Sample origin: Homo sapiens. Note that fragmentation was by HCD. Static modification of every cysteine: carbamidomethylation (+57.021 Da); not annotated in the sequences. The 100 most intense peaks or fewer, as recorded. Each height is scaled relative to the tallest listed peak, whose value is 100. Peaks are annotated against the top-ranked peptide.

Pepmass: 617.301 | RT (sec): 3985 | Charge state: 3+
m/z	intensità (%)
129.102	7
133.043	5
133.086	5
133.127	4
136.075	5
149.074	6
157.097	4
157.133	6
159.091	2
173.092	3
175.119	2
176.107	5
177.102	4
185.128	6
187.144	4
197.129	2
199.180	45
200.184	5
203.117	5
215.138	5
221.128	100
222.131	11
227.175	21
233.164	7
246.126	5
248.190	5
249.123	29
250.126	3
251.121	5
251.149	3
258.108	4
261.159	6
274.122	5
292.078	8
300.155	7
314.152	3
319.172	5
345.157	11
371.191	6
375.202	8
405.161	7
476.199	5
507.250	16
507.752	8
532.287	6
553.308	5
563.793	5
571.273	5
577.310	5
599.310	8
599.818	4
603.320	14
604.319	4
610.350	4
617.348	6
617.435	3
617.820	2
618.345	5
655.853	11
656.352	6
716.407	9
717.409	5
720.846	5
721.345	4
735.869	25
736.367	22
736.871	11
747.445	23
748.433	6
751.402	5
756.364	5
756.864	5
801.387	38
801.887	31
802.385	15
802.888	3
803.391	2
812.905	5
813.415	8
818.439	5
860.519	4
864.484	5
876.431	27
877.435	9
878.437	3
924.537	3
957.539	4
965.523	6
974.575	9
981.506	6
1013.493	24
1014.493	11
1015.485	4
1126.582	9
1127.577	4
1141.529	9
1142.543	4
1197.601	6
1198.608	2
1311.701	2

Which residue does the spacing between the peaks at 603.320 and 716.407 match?
The gap equals 113.087 and corresponds to leucine or isoleucine (L/I), which has a residue mass of 113.084.

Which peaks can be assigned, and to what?
175.119 y1 +R; 319.172 y3 +GS; 532.287 y5 +NV; 603.320 y6 +A; 716.407 y7 +I; 876.431 y8 +C; 1013.493 y9 +H; 507.250 y9^2+; 1126.582 y10 +L; 563.793 y10^2+; 599.310 y11^2+ +A; 655.853 y12^2+ +L; 735.869 y13^2+ +C; 801.387 y14^2+ +M; 249.123 b2 +TF; 221.128 a2; 129.102 int. VG-CO; 157.097 int. VG; 157.133 int. LA-CO; 185.128 int. LA; 246.126 int. CL-CO; 251.149 int. LH; 274.122 int. CL; 292.078 int. MC; 345.157 int. CLA; 405.161 int. MCL; 476.199 int. MCLA; 133.043 imm C(cam); 222.131 a2 isotope; 250.126 b2 isotope; 507.752 y9^2+ isotope; 604.319 y6 isotope; 656.352 y12^2+ isotope; 717.409 y7 isotope; 736.367 y13^2+ isotope; 736.871 y13^2+ 2nd isotope; 801.887 y14^2+ isotope; 802.385 y14^2+ 2nd isotope; 802.888 y14^2+ 3rd isotope; 877.435 y8 isotope; 878.437 y8 2nd isotope; 1014.493 y9 isotope; 1127.577 y10 isotope

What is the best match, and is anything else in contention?
TFMCLALHCIANVGSR
Probability: 0.99

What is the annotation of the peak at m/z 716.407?
m/z: 716.407 | Ion: y7 | Description: the last 7 residues (IANVGSR), charge 1+